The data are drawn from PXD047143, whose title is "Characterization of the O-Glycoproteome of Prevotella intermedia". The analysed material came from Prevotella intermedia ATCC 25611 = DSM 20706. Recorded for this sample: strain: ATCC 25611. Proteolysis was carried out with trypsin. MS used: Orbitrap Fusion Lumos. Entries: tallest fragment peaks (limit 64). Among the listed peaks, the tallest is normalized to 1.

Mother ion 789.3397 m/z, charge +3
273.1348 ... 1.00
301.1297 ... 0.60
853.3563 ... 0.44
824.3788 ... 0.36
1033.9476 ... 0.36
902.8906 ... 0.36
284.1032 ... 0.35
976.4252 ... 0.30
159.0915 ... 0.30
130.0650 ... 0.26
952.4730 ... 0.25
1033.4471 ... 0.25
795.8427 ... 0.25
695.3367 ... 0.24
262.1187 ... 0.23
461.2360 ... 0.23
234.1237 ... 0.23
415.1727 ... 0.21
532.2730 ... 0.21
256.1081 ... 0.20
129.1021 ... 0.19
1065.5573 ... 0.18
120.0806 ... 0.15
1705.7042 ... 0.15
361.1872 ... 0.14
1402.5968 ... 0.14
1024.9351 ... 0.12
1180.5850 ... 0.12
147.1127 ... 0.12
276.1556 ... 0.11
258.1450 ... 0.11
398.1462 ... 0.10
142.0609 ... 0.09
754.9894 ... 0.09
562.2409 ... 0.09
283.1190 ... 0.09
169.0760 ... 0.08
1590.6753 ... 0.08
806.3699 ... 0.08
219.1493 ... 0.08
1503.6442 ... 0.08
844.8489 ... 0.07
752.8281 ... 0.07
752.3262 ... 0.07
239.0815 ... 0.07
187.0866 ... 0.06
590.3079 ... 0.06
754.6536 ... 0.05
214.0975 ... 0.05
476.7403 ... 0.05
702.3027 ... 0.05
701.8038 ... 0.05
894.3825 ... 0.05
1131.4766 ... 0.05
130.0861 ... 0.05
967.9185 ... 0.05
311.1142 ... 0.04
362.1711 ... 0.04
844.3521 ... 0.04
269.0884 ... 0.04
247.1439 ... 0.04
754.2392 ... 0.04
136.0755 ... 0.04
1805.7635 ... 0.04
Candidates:
* NWNFVDSTC(+119.00)DLKEYAGQEK	90%
Modifications: cysteinylation on C9
Theoretical neutral mass: 2364.9991 Da
Precursor mass error: -0.8 ppm
Matched intensity: 88%
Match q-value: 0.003
Neutral mass: 2364.997 Da
Order not fixed by the main ion series: N1-W2, G16-Q17
Annotation: 120.0806: immonium F, 129.1021: y1-H2O, 130.0861: y1-NH3, 136.0755: immonium Y, 147.1127: y1, 159.0915: immonium W, 219.1493: internal FV-CO, 234.1237: internal NF-CO, 247.1439: internal FV, 258.1450: y2-H2O, 262.1187: internal NF, 273.1348: a2, 276.1556: y2, 283.1190: b2-H2O, 284.1032: b2-NH3, 301.1297: b2, 361.1872: internal NFV, 362.1711: internal FVD, 398.1462: b3-NH3, 415.1727: b3, 461.2360: y4, 476.7403: y8(2+), 532.2730: y5, 562.2409: b4, 695.3367: y6, 701.8038: y11(2+), 702.3027: y11(2+) isotope, 752.3262: y12(2+), 752.8281: y12(2+) isotope, 795.8427: y13(2+), 806.3699: y7-H2O, 824.3788: y7, 844.3521: y14-H2O(2+), 844.8489: y14-NH3(2+), 853.3563: y14(2+), 894.3825: y15-NH3(2+), 902.8906: y15(2+), 952.4730: y8, 967.9185: y16-NH3(2+), 976.4252: y16(2+), 1024.9351: y17-NH3(2+), 1033.4471: y17(2+), 1033.9476: y17(2+) isotope, 1065.5573: y9, 1180.5850: y10, 1402.5968: y11, 1503.6442: y12, 1590.6753: y13, 1705.7042: y14